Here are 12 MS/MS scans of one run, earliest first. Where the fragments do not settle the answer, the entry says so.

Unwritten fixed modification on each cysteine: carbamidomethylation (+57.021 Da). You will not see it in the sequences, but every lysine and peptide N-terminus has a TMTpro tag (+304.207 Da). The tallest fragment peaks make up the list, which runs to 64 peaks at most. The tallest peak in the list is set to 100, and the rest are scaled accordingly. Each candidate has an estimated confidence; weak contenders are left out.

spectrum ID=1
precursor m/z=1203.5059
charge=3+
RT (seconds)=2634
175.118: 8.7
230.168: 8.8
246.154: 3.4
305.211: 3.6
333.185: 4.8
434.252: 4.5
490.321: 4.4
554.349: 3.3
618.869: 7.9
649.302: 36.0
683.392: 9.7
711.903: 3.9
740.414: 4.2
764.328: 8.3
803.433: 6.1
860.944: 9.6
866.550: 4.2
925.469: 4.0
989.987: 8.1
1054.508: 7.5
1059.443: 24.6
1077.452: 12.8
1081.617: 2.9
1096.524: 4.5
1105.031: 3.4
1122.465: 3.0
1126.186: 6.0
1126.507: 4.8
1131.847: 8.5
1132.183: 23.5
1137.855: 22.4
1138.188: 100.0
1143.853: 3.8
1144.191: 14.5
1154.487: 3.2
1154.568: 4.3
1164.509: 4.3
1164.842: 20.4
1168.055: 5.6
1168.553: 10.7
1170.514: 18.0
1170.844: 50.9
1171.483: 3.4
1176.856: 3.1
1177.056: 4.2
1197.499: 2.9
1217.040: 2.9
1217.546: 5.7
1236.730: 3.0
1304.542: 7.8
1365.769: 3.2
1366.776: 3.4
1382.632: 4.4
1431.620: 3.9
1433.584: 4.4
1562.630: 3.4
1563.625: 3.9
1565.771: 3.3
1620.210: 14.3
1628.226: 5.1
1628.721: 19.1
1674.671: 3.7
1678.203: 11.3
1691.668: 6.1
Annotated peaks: {"y1": 175.118, "y2": 246.154, "y3": 333.185, "y6": 649.302, "y7": 764.328, "y10": 1077.452, "b1": 434.252, "b2": 866.550, "b3^2": 490.321, "b4^2": 554.349, "b5": 1236.730, "b5^2": 618.869, "b6": 1365.769, "b6^2": 683.392, "b7^2": 711.903, "b8^2": 740.414, "y10-18": 1059.443, "y13-98": 1304.542, "y14-98": 1433.584, "y15-98": 1562.630, "y16-98": 1691.668, "b10-98^2": 803.433, "b11-98^2": 860.944, "b12-98^2": 925.469, "b13-98^2": 989.987, "b14-98^2": 1054.508, "b15-98^2": 1105.031, "b17-98^2": 1217.040, "parent-98^3": 1170.514, "parent-17^3": 1197.499, "intact tag": 305.211, "parent-98^3 M+1": 1170.844, "b17-98^2 M+1": 1217.546, "b6 M+1": 1366.776, "y15-98 M+1": 1563.625}
Candidates, best first:
- EKLQEEGGGS(ph)DEEETGS(ph)PSEDGMQSAR with an M+1 precursor (prob. 95%)
Order not shown by the fragments: G9-S17, P18-E20, G22-Q24

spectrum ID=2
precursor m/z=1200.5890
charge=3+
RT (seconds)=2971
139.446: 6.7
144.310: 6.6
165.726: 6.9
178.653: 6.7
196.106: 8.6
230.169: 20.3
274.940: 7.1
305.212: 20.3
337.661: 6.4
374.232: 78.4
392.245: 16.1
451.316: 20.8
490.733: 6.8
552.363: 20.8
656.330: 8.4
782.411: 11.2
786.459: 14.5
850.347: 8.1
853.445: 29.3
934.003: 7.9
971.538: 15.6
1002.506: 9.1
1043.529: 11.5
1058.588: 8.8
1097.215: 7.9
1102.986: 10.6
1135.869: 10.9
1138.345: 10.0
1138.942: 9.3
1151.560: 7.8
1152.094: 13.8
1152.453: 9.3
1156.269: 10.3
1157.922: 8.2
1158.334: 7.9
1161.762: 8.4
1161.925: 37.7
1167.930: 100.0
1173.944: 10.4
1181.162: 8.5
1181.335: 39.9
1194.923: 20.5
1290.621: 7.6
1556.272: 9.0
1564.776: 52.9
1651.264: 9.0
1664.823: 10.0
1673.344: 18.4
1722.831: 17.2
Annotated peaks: {"y1": 451.316, "y2": 552.363, "y4": 786.459, "y7": 971.538, "b1": 392.245, "intact tag": 305.212}
Candidates, best first:
- SPPS(ph)TGSTYGSSQKEESAASGGAAYTK with an M+1 precursor (prob. 15%)
- S(ph)PPSTGSTYGSSQKEESAASGGAAYTK with an M+1 precursor (prob. 10%)
- SPPSTGSTY(ph)GSSQKEESAASGGAAYTK with an M+1 precursor (prob. 5%)
- SPPST(ph)GSTYGSSQKEESAASGGAAYTK with an M+1 precursor (prob. 5%)

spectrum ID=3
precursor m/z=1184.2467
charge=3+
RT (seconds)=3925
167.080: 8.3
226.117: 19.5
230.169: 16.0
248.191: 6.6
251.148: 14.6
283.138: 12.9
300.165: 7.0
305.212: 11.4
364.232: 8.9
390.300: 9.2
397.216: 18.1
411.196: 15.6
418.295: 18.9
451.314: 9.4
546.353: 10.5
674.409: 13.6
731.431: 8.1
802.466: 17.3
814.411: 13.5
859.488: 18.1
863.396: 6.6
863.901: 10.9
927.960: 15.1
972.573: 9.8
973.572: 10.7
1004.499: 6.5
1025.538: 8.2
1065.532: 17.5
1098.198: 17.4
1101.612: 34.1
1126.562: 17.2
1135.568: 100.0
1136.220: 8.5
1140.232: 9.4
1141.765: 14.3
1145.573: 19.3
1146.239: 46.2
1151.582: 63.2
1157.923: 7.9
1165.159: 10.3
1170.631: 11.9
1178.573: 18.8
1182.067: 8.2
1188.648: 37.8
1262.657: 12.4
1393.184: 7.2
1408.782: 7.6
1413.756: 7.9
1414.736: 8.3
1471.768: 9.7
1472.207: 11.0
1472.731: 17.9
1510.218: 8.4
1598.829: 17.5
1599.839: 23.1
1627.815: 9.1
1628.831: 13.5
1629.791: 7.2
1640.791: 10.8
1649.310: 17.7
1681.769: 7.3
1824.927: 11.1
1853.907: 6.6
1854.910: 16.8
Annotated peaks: {"b1": 418.295, "b2": 546.353, "b3": 674.409, "b4": 731.431, "b5": 802.466, "b6": 859.488, "b7": 972.573, "b8": 1101.612, "b9": 1188.648, "b11": 1413.756, "b13": 1598.829, "b15": 1824.927, "y17-98": 1854.910, "b9-18": 1170.631, "a1": 390.300, "parent-98^3": 1151.582, "internal PGA": 226.117, "internal PQG": 283.138, "internal LHL": 364.232, "internal PQGQ": 411.196, "intact tag": 305.212, "b7 M+1": 973.572, "b13 M+1": 1599.839}
Candidates, best first:
- LQQGAGLESPQGQPEPGAAS(ph)PQRQQDLHLE (prob. 90%)
Precursor mass error: +0.2 ppm
Order not shown by the fragments: P10-Q11, G12-Q13, P14-E15, P16-E30

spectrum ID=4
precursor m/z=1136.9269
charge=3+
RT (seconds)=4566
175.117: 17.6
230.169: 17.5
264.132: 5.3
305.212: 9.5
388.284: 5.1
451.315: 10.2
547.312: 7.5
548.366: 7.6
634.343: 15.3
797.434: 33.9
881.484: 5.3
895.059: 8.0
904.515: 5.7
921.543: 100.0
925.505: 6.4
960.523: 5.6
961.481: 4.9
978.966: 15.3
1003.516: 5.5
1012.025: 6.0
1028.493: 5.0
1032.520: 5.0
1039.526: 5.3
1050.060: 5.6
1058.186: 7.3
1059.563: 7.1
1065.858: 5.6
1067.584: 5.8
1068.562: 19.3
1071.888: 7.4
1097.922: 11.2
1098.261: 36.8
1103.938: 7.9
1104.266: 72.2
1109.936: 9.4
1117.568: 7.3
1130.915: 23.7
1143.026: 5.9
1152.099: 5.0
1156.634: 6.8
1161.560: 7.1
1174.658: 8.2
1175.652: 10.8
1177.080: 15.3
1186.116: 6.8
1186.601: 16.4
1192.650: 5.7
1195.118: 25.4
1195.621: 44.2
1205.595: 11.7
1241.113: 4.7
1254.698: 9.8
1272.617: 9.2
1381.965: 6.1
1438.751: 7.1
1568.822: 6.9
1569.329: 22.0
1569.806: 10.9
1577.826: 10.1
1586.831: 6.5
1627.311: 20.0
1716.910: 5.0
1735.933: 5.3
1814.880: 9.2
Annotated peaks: {"y1": 175.117, "y8": 921.543, "y11": 1272.617, "y17": 1814.880, "b2": 547.312, "b3": 634.343, "b6": 961.481, "b7": 1032.520, "b8": 1161.560, "b9^2": 797.434, "b11^2": 881.484, "b14^2": 1012.025, "b15^2": 1068.562, "y8-17": 904.515, "y11-98": 1174.658, "y17-98": 1716.910, "b14-17^2": 1003.516, "b15-18^2": 1059.563, "b17-17^2": 1152.099, "b18-98^2": 1195.118, "parent-17^3": 1130.915, "internal PTEAEK": 960.523, "intact tag": 305.212, "y11-98 M+1": 1175.652, "b18-98^2 M+1": 1195.621}
Candidates, best first:
- NQSPTEAEKPASSSLPSS(ph)PPPQLLTR with an M+1 precursor (prob. 80%)
- NQSPTEAEKPASSSLPS(ph)SPPPQLLTR with an M+1 precursor (prob. 5%)

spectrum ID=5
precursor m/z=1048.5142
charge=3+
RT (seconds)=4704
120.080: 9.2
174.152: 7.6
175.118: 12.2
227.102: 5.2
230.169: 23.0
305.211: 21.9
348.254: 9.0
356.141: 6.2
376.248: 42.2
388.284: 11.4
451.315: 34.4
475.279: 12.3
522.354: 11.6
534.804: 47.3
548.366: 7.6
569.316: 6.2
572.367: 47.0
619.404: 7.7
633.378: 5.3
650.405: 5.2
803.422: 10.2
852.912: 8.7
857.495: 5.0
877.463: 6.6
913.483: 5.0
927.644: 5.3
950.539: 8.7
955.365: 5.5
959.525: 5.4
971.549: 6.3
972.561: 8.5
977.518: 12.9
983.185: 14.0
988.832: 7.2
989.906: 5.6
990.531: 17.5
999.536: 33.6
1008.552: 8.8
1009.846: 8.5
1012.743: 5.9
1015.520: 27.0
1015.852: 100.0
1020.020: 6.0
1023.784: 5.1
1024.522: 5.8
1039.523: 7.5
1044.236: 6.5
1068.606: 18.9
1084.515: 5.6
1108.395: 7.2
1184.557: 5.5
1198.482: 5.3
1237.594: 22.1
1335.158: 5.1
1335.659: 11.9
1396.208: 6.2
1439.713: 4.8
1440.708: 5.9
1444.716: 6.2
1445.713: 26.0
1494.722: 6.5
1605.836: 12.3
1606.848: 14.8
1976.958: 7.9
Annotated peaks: {"y1": 451.315, "y2": 522.354, "y3": 650.405, "y6": 971.549, "y7": 1068.606, "y7^2": 534.804, "b1": 376.248, "b3": 572.367, "b6": 857.495, "b11": 1439.713, "y3-17": 633.378, "y8-98^2": 569.316, "y12-98": 1605.836, "y12-98^2": 803.422, "y22-98^2": 1335.158, "b16-98": 1976.958, "a1": 348.254, "parent-98^3": 1015.520, "internal PE": 227.102, "internal PEE": 356.141, "immonium F": 120.080, "intact tag": 305.211, "parent-98^3 M+1": 1015.852, "y22-98^2 M+1": 1335.659, "b11 M+1": 1440.708, "y12-98 M+1": 1606.848}
Candidates, best first:
- APVPSTCSSTFPEELS(ph)PPSHQAK with an M+1 precursor (prob. 90%)
Order not shown by the fragments: P2-V3, P4-T6, C7-F11, P12-S16, P18-H20

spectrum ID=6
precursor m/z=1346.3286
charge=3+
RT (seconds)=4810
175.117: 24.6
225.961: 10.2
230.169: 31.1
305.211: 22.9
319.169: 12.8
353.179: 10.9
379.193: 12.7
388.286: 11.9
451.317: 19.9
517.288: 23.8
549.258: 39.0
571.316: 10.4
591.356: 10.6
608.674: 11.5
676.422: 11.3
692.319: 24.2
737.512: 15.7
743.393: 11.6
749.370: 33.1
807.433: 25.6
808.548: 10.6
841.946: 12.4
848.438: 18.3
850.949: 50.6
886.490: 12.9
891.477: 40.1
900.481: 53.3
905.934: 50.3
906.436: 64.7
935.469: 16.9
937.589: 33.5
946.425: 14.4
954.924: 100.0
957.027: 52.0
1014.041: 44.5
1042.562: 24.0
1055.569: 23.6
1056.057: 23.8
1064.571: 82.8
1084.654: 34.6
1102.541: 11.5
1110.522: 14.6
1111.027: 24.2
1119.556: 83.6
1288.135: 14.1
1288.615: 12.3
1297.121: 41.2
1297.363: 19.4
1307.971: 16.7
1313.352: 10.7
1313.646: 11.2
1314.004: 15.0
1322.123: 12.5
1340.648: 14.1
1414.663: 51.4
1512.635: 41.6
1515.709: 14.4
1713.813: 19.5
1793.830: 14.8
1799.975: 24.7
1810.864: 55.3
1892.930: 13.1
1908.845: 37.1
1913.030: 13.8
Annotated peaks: {"y1": 175.117, "y3": 319.169, "y5": 549.258, "y7": 749.370, "y8": 848.438, "y9": 935.469, "y11": 1119.556, "y14": 1512.635, "y18": 1908.845, "y18^2": 954.924, "b1": 737.512, "b2": 808.548, "b3": 937.589, "b4": 1084.654, "b5^2": 591.356, "b10^2": 807.433, "b11^2": 850.949, "b12": 1799.975, "b12^2": 900.481, "b13": 1913.030, "b13^2": 957.027, "b14^2": 1014.041, "b15^2": 1064.571, "y11-17": 1102.541, "y14-98": 1414.663, "y15-98": 1515.709, "y17-98": 1713.813, "y18-98": 1810.864, "y18-98^2": 905.934, "b11-18^2": 841.946, "b12-18^2": 891.477, "b15-18^2": 1055.569, "b15-17^2": 1056.057, "parent-98^3": 1313.352, "intact tag": 305.211, "y18-98^2 M+1": 906.436}
Candidates, best first:
- KAEFPSSGSNSVLNTPPTTPES(ph)PSSVTVTEGSR with an M+1 precursor (prob. 98%)
Order not shown by the fragments: S6-N10, P16-T19, P20-S22, P23-S24, T27-V28, T29-E30, G31-S32

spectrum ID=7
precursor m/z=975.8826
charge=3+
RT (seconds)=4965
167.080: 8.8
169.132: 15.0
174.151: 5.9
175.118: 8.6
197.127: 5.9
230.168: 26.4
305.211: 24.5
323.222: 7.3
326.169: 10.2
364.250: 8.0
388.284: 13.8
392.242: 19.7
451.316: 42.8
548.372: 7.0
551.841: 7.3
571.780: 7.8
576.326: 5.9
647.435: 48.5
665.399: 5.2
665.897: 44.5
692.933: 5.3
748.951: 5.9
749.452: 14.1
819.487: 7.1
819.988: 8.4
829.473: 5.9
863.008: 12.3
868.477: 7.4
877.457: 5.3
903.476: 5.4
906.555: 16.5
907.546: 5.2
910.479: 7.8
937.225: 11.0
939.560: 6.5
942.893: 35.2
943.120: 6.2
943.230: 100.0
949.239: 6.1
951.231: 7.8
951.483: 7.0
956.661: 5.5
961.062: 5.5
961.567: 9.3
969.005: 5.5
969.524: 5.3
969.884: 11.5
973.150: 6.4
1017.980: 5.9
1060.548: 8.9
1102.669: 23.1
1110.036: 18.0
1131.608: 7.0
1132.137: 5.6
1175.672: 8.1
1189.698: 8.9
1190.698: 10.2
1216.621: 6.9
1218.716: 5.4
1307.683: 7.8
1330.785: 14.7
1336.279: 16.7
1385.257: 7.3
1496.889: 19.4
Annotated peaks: {"y1": 451.316, "y3": 647.435, "y6": 906.555, "y8": 1102.669, "y8^2": 551.841, "y9": 1189.698, "y12": 1496.889, "y12^2": 748.951, "b1": 392.242, "b3": 576.326, "b6": 829.473, "b11^2": 868.477, "b8-98": 1330.785, "b8-98^2": 665.897, "b11-98^2": 819.487, "b12-98^2": 863.008, "b12-17^2": 903.476, "b14-98^2": 961.062, "a1": 364.250, "parent-98^3": 942.893, "parent-17^3": 969.884, "internal PV-28": 169.132, "internal PV": 197.127, "intact tag": 305.211, "y12^2 M+1": 749.452, "b11-98^2 M+1": 819.988, "parent-98^3 M+1": 943.230, "b14-98^2 M+1": 961.567, "y9 M+1": 1190.698}
Candidates, best first:
- SPSGPVKS(ph)PPLSPVGTTPVK with an M+1 precursor (prob. 99%)
Order not shown by the fragments: P2-S3, G4-V6, K7-S8, P9-L11, P13-V14, G15-T17, P18-V19

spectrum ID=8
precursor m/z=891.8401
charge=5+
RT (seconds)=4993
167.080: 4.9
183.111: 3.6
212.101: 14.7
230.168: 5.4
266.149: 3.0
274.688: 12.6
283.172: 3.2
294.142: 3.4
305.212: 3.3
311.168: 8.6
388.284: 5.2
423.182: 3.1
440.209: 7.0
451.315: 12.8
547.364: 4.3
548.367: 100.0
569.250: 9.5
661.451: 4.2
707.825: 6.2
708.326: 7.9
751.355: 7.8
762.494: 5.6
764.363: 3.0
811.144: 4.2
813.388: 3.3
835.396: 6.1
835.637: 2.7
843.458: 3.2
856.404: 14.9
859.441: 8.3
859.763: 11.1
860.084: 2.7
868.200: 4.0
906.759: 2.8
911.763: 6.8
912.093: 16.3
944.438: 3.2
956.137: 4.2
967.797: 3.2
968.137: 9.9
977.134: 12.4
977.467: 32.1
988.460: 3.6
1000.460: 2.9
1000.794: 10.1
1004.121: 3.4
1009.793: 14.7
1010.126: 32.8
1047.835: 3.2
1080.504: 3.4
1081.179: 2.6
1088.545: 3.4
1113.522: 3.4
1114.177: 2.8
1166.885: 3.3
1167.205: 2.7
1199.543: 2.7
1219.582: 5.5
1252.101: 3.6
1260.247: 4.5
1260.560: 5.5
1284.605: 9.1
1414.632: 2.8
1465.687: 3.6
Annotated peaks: {"y1": 451.315, "y8": 1284.605, "y9^2": 708.326, "b8": 1088.545, "intact tag": 305.212}
Candidates, best first:
- QGHGTESSGSGLFALCTLDGTLKLMEEMEEADK with an M+1 precursor (prob. 55%)

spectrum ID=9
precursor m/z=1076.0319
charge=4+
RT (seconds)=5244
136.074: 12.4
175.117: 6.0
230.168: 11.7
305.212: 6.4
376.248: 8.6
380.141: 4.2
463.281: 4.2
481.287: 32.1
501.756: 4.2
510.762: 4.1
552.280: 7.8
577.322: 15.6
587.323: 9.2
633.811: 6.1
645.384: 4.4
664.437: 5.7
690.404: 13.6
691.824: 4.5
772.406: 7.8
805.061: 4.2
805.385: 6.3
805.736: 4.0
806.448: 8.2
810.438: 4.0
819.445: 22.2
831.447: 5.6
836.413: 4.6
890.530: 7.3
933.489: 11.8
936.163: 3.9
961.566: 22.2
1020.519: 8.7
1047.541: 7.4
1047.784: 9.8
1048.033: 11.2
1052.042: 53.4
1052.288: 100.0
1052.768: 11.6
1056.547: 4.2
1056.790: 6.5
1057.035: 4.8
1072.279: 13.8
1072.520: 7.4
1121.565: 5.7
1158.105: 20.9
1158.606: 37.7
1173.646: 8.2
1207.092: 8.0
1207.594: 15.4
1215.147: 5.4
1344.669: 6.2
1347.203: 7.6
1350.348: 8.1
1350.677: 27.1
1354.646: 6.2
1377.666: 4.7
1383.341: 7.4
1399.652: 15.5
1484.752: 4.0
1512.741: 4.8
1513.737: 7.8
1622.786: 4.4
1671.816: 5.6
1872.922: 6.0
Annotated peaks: no ion series assigned
Candidates, best first: not identified

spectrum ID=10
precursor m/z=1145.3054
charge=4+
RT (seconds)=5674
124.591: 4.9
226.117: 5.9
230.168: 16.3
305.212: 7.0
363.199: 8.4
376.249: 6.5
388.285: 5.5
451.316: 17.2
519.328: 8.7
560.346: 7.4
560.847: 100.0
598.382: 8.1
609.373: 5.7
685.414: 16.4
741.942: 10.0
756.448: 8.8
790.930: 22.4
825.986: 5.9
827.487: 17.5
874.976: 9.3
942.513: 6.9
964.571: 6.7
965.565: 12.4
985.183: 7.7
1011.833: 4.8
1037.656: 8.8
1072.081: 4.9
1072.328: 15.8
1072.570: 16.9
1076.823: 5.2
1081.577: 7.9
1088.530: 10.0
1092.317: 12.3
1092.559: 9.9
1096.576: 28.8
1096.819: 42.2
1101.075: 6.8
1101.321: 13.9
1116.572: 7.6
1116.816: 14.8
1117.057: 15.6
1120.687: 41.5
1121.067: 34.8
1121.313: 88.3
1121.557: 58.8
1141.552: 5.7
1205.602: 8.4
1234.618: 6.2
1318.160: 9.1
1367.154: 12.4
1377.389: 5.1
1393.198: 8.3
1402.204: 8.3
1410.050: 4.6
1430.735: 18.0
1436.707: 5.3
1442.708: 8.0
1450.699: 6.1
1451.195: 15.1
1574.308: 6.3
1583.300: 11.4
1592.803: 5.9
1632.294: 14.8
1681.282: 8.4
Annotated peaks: {"y1": 451.316, "y2": 598.382, "y3": 685.414, "y4": 756.448, "y5": 827.487, "y6": 942.513, "y8": 1234.618, "y10": 1430.735, "y23^2": 1450.699, "b1": 376.249, "b4": 1037.656, "b4^2": 519.328, "b5-98": 1120.687, "b5-98^2": 560.847, "b6-98^2": 609.373, "b9-98^2": 790.930, "b11-98^2": 874.976, "internal PQ": 226.117, "intact tag": 305.212, "y23^2 M+1": 1451.195}
Candidates, best first:
- AKTQT(ph)PPVS(ph)PAPQPTEERLPSS(ph)PVYEDAASFK (prob. 75%)
- AKTQT(ph)PPVS(ph)PAPQPTEERLPS(ph)SPVYEDAASFK (prob. 15%)
- AKTQT(ph)PPVS(ph)PAPQPT(ph)EERLPSSPVYEDAASFK (prob. 5%)

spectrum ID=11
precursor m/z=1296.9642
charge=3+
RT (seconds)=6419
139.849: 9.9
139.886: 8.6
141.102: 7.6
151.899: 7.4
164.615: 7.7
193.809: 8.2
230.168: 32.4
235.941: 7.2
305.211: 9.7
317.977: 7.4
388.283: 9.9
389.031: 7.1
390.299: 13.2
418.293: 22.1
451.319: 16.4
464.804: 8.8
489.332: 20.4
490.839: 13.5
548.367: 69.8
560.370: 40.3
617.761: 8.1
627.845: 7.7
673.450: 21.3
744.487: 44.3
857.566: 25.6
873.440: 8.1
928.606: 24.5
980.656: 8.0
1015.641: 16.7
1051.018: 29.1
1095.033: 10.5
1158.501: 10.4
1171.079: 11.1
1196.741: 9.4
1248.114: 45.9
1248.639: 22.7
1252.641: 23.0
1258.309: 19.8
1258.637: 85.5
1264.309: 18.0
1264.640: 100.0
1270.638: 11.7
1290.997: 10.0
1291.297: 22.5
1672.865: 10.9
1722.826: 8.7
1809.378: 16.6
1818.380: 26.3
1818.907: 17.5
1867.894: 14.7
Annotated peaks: {"y1": 451.319, "y2": 548.367, "y3": 980.656, "y3^2": 490.839, "y5": 1196.741, "y9^2": 873.440, "y12^2": 1051.018, "b1": 418.293, "b2": 489.332, "b3": 560.370, "b4": 673.450, "b5": 744.487, "b6": 857.566, "b7": 928.606, "b8": 1015.641, "b16-17": 1867.894, "a1": 390.299, "intact tag": 305.211}
Candidates, best first:
- LAALALASSENSSST(ph)PEECEEMSEKPK with an M+1 precursor (prob. 25%)
- LAALALASS(ph)ENSSSTPEECEEMSEKPK with an M+1 precursor (prob. 20%)
- LAALALASSENS(ph)SSTPEECEEMSEKPK with an M+1 precursor (prob. 15%)
- LAALALASSENSS(ph)STPEECEEMSEKPK with an M+1 precursor (prob. 15%)

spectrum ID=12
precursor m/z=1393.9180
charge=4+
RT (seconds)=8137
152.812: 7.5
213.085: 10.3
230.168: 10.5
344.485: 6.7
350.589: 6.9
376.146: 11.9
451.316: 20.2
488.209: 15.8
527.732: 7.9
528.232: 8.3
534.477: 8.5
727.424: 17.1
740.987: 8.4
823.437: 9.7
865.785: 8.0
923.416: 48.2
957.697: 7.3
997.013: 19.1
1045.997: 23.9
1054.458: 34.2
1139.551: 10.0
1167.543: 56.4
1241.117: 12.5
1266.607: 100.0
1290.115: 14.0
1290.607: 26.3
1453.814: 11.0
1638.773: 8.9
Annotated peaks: {"y1": 451.316, "y4": 823.437, "y7": 1453.814, "y7^2": 727.424, "y12^2": 1045.997, "y16^2": 1290.115, "b6": 923.416, "b7": 1054.458, "b8": 1167.543, "b9": 1266.607, "b12": 1638.773, "y12-98^2": 997.013, "y16-98^2": 1241.117, "a8": 1139.551, "internal PD": 213.085, "internal PDY": 376.146, "internal PFQD": 488.209, "y16^2 M+1": 1290.607}
Candidates, best first:
- SESGEEMLVPFQDTPVEVEQNTELPDYLPEDES(ph)PTKEQDK with an M+1 precursor (prob. 75%)
- SESGEEMLVPFQDTPVEVEQN(deam)TELPDYLPEDES(ph)PTKEQDK (prob. 10%)

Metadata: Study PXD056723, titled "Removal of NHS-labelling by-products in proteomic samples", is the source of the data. Species in the dataset: Homo sapiens and Bos taurus. Conditions of this sample: strain: Expi293; material: cell line tryptic peptides; treatment: pooled quench conditions; extract: phosphopeptide enriched (Zr IMAC); pooled channels: Tris, hydroxylamine, methylamine quench. Enzyme used for proteolysis: trypsin. Run on Orbitrap Ascend, fragmented with HCD.